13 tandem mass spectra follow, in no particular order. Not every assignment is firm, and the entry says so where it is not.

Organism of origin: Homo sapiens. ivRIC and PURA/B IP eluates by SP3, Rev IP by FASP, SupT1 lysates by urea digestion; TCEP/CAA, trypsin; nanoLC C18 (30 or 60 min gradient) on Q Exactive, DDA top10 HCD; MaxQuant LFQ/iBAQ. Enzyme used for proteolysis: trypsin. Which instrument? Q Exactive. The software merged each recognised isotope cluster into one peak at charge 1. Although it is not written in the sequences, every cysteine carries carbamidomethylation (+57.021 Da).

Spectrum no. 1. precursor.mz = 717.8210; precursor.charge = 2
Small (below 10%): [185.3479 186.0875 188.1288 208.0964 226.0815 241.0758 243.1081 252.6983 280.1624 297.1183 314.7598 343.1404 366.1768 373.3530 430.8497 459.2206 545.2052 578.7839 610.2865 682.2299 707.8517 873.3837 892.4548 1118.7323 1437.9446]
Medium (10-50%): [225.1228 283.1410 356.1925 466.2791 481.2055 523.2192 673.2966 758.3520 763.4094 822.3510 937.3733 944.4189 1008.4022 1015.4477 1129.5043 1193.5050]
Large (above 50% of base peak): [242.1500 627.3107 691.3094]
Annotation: 523.2192 -> y4, 691.3094 -> y6, 822.3510 -> y7, 937.3733 -> y8, 1008.4022 -> y9, 1193.5050 -> y11, 242.1500 -> b2, 356.1925 -> b3, 459.2206 -> y4-CH4SO, 627.3107 -> y6-CH4SO, 673.2966 -> y6-H2O, 758.3520 -> y7-CH4SO, 873.3837 -> y8-CH4SO, 944.4189 -> y9-CH4SO, 1015.4477 -> y10-CH4SO, 225.1228 -> b2-NH3, 186.0875 -> NA internal, 243.1081 -> QN internal, 283.1410 -> PAN internal, 545.2052 -> PANM[+15.9949]D internal
Rank 1: LQNAADMPANM[+15.9949]DK (prob. 99%)
Precursor neutral mass: 1433.627 Da

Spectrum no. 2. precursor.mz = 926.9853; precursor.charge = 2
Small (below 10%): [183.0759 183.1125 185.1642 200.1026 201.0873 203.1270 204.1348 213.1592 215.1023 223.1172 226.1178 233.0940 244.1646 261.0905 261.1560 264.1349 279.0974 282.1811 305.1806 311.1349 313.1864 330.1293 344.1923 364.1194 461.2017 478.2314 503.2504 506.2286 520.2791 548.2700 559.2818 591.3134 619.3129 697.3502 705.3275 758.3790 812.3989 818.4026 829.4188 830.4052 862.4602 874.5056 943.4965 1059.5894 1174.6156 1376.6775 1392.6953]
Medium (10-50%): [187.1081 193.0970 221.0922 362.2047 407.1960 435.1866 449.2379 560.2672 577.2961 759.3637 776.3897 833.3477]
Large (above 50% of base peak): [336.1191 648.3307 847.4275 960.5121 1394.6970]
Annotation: 204.1348 -> y2, 305.1806 -> y3, 548.2700 -> y5, 960.5121 -> y9, 261.1560 -> b2, 187.1081 -> y2-NH3, 758.3790 -> y7-NH3, 943.4965 -> y9-NH3
Rank 1: LFMYGPLAGKVQDQTGK (prob. 90%)
Precursor neutral mass: 1851.956 Da

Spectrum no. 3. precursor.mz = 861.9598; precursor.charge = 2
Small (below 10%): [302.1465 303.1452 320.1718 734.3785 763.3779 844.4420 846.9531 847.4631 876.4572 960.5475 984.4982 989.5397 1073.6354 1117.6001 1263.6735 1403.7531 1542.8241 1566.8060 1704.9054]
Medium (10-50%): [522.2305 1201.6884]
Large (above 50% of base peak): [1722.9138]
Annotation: 734.3785 -> y8, 847.4631 -> y9, 960.5475 -> y10, 1073.6354 -> y11, 1201.6884 -> y13, 1403.7531 -> y15, 320.1718 -> b2, 522.2305 -> b4, 763.3779 -> b7, 876.4572 -> b8, 989.5397 -> b9, 1117.6001 -> b11, 302.1465 -> y3-NH3, 1542.8241 -> y16-NH3, 303.1452 -> b2-NH3, 1722.9138 -> precursor
Rank 1: YRSDGALLLGASSLSGR (prob. 90%)
Precursor neutral mass: 1721.905 Da

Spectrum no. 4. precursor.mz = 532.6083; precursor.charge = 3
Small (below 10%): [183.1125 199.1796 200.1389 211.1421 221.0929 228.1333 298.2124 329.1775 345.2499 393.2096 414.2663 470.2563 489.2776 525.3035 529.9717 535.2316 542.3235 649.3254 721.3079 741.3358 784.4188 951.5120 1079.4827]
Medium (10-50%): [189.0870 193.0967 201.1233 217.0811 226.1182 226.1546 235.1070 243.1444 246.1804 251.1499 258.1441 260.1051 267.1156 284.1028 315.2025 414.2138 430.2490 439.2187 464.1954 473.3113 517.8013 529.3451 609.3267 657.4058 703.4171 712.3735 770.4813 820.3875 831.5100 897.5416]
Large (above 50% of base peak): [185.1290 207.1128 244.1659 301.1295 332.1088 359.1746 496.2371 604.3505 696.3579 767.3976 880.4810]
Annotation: 246.1804 -> y2, 345.2499 -> y3, 473.3113 -> y4, 604.3505 -> y5, 703.4171 -> y6, 831.5100 -> y7, 712.3735 -> y12^2
Rank 1: ATSEDFNKVMQVVK (prob. 90%)
Precursor neutral mass: 1594.803 Da

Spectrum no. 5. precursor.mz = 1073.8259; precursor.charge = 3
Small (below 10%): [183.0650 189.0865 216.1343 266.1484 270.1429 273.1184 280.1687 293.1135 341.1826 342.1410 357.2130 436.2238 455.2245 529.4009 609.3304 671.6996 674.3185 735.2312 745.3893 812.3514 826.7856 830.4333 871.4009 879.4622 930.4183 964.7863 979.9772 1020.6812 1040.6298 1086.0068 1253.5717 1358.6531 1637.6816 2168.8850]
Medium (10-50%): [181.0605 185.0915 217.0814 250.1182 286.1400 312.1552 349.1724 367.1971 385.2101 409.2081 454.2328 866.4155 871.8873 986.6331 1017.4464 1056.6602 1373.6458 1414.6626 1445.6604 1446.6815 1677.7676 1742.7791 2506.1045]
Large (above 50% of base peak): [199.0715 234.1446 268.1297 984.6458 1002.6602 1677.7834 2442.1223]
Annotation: 234.1446 -> y2, 349.1724 -> y3, 609.3304 -> y5, 930.4183 -> y8, 871.4009 -> y15^2, 1017.4464 -> y17^2, 2506.1045 -> y22, 1253.5717 -> y22^2, 1445.6604 -> y26^2, 217.0814 -> b2, 216.1343 -> y2-H2O, 1677.7676 -> y15-CH4SO, 2442.1223 -> y22-CH4SO, 199.0715 -> b2-H2O, 312.1552 -> b3-H2O, 409.2081 -> b4-H2O, 189.0865 -> a2, 268.1297 -> PST-H2O internal, 273.1184 -> SAN internal, 286.1400 -> PST internal, 385.2101 -> SLPS internal
Rank 1: ESLPSTVSANSLYEPEGERQDSSM[+15.9949]FLDSK (prob. 90%)
Precursor neutral mass: 3218.456 Da

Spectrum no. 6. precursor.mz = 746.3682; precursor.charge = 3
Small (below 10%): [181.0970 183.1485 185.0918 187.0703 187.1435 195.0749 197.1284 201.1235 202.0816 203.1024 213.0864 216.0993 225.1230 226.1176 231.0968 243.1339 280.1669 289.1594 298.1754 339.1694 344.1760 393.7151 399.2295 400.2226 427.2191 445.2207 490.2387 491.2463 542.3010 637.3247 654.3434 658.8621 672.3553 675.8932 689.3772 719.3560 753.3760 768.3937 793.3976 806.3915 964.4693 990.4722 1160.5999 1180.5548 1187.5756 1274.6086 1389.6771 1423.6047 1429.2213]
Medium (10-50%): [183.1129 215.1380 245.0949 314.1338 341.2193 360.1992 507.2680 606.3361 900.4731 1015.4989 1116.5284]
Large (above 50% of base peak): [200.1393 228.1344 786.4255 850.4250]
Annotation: 289.1594 -> y2, 360.1992 -> y3, 507.2680 -> y4, 606.3361 -> y5, 753.3760 -> y6, 850.4250 -> y7, 964.4693 -> y8, 228.1344 -> b2, 341.2193 -> b3, 672.3553 -> b6, 490.2387 -> y4-NH3, 689.3772 -> y6-CH4SO, 786.4255 -> y7-CH4SO, 900.4731 -> y8-CH4SO, 1015.4989 -> y9-CH4SO, 1187.5756 -> y11-CH4SO, 1274.6086 -> y12-CH4SO, 654.3434 -> b6-H2O, 200.1393 -> a2, 185.0918 -> TT-H2O internal, 187.1435 -> IT-CO internal, 197.1284 -> IT-H2O internal, 202.0816 -> NS internal, 203.1024 -> TT internal, 213.0864 -> TE-H2O internal, 215.1380 -> IT internal, 225.1230 -> EL-H2O internal, 231.0968 -> TE internal, 243.1339 -> EL internal, 245.0949 -> PM[+15.9949] internal
Rank 1: NIITTELNSATDNPM[+15.9949]VFANR (prob. 99%)
Precursor neutral mass: 2236.083 Da

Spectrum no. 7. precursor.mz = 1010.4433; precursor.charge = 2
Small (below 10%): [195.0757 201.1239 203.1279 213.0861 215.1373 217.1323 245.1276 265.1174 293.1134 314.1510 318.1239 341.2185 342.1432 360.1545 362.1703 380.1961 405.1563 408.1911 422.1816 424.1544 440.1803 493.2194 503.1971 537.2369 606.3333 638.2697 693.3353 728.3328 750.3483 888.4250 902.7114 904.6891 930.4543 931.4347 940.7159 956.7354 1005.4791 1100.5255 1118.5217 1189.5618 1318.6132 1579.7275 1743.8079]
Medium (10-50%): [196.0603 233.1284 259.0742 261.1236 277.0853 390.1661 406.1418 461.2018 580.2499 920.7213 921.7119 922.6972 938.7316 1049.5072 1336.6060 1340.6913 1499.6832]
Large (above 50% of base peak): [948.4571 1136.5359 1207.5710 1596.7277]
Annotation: 422.1816 -> y3, 493.2194 -> y4, 580.2499 -> y5, 693.3353 -> y6, 750.3483 -> y7, 948.4571 -> y9, 1049.5072 -> y10, 1136.5359 -> y11, 1207.5710 -> y12, 1336.6060 -> y13, 1499.6832 -> y14, 1596.7277 -> y15, 1743.8079 -> y16, 277.0853 -> b2, 424.1544 -> b3, 318.1239 -> y2-NH3, 405.1563 -> y3-NH3, 930.4543 -> y9-H2O, 931.4347 -> y9-NH3, 1118.5217 -> y11-H2O, 1189.5618 -> y12-H2O, 1318.6132 -> y13-H2O, 213.0861 -> b2-CH4SO, 259.0742 -> b2-H2O, 360.1545 -> b3-CH4SO, 406.1418 -> b3-H2O, 503.1971 -> b4-H2O, 201.1239 -> IS internal, 217.1323 -> FP-CO internal, 233.1284 -> PY-CO internal, 245.1276 -> FP internal, 261.1236 -> PY internal, 265.1174 -> YE-CO internal, 293.1134 -> YE internal, 390.1661 -> PYE internal, 408.1911 -> FPY internal, 461.2018 -> PYEA internal, 537.2369 -> FPYE internal
Rank 1: EM[+15.9949]FPYEASTPTGISASCR (prob. 99%)
Precursor neutral mass: 2018.872 Da

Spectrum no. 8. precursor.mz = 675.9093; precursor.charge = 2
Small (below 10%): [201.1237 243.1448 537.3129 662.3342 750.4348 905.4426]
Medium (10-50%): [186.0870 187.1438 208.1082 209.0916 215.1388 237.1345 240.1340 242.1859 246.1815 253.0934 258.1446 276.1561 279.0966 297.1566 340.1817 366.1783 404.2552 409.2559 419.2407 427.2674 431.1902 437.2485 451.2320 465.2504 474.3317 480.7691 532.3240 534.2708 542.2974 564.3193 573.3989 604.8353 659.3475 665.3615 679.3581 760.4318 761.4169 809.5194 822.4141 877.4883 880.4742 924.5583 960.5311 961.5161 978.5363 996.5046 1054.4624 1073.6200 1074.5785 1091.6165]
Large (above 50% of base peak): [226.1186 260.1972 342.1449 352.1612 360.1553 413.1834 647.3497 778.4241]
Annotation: 260.1972 -> y2, 474.3317 -> y4, 573.3989 -> y5, 809.5194 -> y7, 924.5583 -> y8, 186.0870 -> b2, 427.2674 -> b4, 542.2974 -> b5, 679.3581 -> b6, 340.1817 -> b6^2, 778.4241 -> b7, 877.4883 -> b8, 978.5363 -> b9, 1091.6165 -> b10, 242.1859 -> y2-H2O, 297.1566 -> b3-NH3, 409.2559 -> b4-H2O, 662.3342 -> b6-NH3, 960.5311 -> b9-H2O, 961.5161 -> b9-NH3, 480.7691 -> b9-H2O^2, 1073.6200 -> b10-H2O, 1074.5785 -> b10-NH3, 537.3129 -> b10-H2O^2, 352.1612 -> DHV internal, 366.1783 -> LDH internal, 437.2485 -> HVVT internal, 451.2320 -> DHVV internal, 465.2504 -> LDHV internal
Rank 1: ANKLDHVVTIIK (prob. 99%)
Precursor neutral mass: 1349.804 Da

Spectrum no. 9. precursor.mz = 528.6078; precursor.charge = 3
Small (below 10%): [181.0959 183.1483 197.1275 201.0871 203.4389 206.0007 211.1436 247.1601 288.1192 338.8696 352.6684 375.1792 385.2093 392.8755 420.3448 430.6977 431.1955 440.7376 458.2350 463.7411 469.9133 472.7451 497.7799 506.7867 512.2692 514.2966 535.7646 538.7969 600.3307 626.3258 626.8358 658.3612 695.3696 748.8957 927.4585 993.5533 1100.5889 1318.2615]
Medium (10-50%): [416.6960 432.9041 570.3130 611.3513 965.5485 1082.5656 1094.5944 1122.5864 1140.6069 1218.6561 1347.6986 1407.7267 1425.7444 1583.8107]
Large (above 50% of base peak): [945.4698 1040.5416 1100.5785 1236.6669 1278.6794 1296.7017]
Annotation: 600.3307 -> y11^2, 1296.7017 -> y12, 432.9041 -> y12^3, 1425.7444 -> y13, 288.1192 -> b3, 611.3513 -> b6, 431.1955 -> y4-NH3, 1278.6794 -> y12-H2O, 1407.7267 -> y13-H2O, 1583.8107 -> precursor
Rank 1: ASEPLLSPPPFGESR (prob. 80%) or other (prob. 20%)
Precursor neutral mass: 1582.802 Da

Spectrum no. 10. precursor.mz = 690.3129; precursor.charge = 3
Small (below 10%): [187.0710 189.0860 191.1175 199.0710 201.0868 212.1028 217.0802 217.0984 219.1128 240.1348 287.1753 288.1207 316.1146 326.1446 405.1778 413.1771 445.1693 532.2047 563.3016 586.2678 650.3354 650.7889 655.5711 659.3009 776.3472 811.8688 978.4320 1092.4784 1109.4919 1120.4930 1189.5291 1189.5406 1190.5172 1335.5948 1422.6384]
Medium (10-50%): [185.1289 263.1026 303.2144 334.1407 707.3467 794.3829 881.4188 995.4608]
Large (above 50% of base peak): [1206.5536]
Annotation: 303.2144 -> y2, 563.3016 -> y4, 650.3354 -> y5, 707.3467 -> y6, 794.3829 -> y7, 881.4188 -> y8, 995.4608 -> y9, 1109.4919 -> y10, 1206.5536 -> y11, 1335.5948 -> y12, 1422.6384 -> y13, 776.3472 -> y14^2, 811.8688 -> y15^2, 978.4320 -> y18^2, 185.1289 -> b2, 1092.4784 -> y10-NH3, 1189.5291 -> y11-NH3, 659.3009 -> y12-H2O^2, 187.0710 -> DA internal, 191.1175 -> AF-CO internal, 201.0868 -> AE internal, 212.1028 -> PN internal, 219.1128 -> AF internal, 263.1026 -> FD internal, 288.1207 -> AES internal, 316.1146 -> DAE internal, 326.1446 -> PNN internal, 334.1407 -> AFD internal, 405.1778 -> AFDA internal, 413.1771 -> PNNS internal
Rank 1: IAFDAESEPNNSSGSMEKR (prob. 99%)
Precursor neutral mass: 2067.917 Da

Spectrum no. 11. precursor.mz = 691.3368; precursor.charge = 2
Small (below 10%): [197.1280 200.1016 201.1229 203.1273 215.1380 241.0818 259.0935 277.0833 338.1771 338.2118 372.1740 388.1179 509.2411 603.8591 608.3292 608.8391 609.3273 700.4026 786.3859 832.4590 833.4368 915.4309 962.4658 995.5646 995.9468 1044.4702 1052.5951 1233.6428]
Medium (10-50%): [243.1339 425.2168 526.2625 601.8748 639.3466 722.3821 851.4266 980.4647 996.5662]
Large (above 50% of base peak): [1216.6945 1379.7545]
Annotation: 338.1771 -> y2, 425.2168 -> y3, 526.2625 -> y4, 639.3466 -> y5, 786.3859 -> y6, 915.4309 -> y7, 1044.4702 -> y8, 338.2118 -> b3, 509.2411 -> y4-NH3, 722.3821 -> y6-CH4SO, 851.4266 -> y7-CH4SO, 197.1280 -> a2
Rank 1: [-17.0265]-QLLEEM[+15.9949]LTSYR (prob. 99%)
Precursor neutral mass: 1380.659 Da

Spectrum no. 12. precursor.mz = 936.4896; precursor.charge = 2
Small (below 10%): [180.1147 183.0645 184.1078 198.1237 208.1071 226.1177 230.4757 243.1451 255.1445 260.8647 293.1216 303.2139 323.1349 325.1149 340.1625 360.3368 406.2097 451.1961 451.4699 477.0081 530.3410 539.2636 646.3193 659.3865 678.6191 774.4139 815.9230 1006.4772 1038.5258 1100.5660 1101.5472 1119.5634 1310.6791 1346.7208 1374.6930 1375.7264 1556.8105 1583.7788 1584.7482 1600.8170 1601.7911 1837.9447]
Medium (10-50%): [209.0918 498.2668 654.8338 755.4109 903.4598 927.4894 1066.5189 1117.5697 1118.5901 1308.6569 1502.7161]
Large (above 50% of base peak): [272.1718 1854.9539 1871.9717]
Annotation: 272.1718 -> y2, 498.2668 -> y4, 755.4109 -> y6, 1038.5258 -> y9, 226.1177 -> b2, 340.1625 -> b3, 1117.5697 -> b10, 1374.6930 -> b12, 1600.8170 -> b14, 255.1445 -> y2-NH3, 208.1071 -> b2-H2O, 209.0918 -> b2-NH3, 323.1349 -> b3-NH3, 451.1961 -> b4-NH3, 1100.5660 -> b10-NH3, 1583.7788 -> b14-NH3, 198.1237 -> a2, 1346.7208 -> a12, 927.4894 -> precursor-H2O^2, 1871.9717 -> precursor
Rank 1: QPNQPLRPADKEPEPR (prob. 90%)
Precursor neutral mass: 1870.965 Da

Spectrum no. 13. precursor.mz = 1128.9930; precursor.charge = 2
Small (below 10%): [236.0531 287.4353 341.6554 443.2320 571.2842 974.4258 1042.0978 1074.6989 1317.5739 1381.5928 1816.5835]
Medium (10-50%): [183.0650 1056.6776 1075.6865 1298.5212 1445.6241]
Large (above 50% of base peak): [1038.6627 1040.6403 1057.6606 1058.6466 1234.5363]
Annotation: 1298.5212 -> y11, 571.2842 -> b5
Rank 1: NTQNLLQM[+15.9949]PYGCGEQNM[+15.9949]AR (prob. 60%) or other (prob. 40%)
Precursor neutral mass: 2255.971 Da